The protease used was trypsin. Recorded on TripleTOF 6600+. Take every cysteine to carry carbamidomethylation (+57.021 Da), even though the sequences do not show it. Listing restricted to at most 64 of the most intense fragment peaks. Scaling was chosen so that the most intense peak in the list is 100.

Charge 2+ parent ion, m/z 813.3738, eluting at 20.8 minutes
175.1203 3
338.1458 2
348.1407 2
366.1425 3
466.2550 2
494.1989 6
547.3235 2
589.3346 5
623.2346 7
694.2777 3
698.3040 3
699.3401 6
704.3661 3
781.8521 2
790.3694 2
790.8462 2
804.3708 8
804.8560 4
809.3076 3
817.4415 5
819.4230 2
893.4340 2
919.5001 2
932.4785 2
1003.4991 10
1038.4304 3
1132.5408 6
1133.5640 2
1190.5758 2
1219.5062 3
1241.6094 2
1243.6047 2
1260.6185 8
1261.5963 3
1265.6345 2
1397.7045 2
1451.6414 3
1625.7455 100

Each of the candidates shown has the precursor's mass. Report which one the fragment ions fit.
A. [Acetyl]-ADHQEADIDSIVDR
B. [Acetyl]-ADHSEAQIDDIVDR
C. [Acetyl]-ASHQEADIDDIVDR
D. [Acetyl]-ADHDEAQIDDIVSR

Best fit: A
b and y ions matched to peaks: 15 for A, 5 for B, 3 for C and 9 for D.

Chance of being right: 99%
Peak labels: 1625.7455 p, 1003.4991 y9, 804.3708 p-H2O++, 1260.6185 y11, 623.2346 b5, 494.1989 b4, 1132.5408 y10, 699.3401 y12++, 817.4415 y7, 589.3346 y5, 804.8560 p-NH3++, 694.2777 b6, 175.1203 y1, 366.1425 b3, 704.3661 y6, 809.3076 b7, 1219.5062 b11-H2O, 1451.6414 b13, 338.1458 a3, 932.4785 y8, 1243.6047 y11-NH3